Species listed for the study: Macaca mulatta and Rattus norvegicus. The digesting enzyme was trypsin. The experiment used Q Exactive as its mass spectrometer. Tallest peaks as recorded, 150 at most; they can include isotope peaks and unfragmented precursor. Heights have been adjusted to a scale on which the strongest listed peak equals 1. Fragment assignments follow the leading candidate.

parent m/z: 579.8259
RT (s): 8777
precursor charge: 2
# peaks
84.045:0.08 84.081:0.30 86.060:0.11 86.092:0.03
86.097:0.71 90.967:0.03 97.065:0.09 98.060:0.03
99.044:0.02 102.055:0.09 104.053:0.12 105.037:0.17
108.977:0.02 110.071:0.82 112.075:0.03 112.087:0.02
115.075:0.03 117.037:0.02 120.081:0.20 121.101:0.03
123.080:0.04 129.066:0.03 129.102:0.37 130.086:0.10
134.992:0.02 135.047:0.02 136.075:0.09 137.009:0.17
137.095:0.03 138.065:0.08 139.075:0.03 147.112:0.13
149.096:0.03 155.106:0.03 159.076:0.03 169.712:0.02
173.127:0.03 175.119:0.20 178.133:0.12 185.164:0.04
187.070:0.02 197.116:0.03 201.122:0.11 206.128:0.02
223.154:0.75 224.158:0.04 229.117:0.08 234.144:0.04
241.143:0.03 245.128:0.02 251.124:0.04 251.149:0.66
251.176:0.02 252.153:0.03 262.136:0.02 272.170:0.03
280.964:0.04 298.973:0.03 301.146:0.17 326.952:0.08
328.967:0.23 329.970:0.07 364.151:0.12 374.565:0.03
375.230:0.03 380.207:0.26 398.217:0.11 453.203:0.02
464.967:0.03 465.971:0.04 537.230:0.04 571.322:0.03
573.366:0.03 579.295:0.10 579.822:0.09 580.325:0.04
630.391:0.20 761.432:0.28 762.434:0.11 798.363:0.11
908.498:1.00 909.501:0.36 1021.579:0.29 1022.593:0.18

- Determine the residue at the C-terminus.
  Arginine (R).

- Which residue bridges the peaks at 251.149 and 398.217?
  Measured gap 147.068 versus residue mass 147.068: a match to phenylalanine (F).

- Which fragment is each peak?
  m/z 175.119: y1
m/z 375.230: y3
m/z 573.366: y5
m/z 630.391: y6
m/z 761.432: y7
m/z 908.498: y8
m/z 1021.579: y9
m/z 251.149: b2
m/z 398.217: b3
m/z 380.207: b3-H2O
m/z 223.154: a2
m/z 579.822: parent 2+
m/z 173.127: int SL-CO
m/z 201.122: int SL
m/z 86.097: immonium L/I
m/z 104.053: immonium M
m/z 110.071: immonium H
m/z 112.087: immonium R-NH3
m/z 120.081: immonium F
m/z 224.158: a2 isotope
m/z 252.153: b2 isotope
m/z 580.325: parent 2+ isotope
m/z 762.434: y7 isotope
m/z 909.501: y8 isotope

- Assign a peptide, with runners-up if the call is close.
  - HLFMGVVSLR	firm

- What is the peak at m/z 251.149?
  Peak at m/z 251.149, assigned b2: the first 2 residues (HL), charge 1+.

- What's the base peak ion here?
  m/z 908.498 = y8; the last 8 residues (FMGVVSLR), charge 1+.

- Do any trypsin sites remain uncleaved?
  No missed sites.

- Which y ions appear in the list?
  y1, y3, y5, y6, y7, y8 and y9.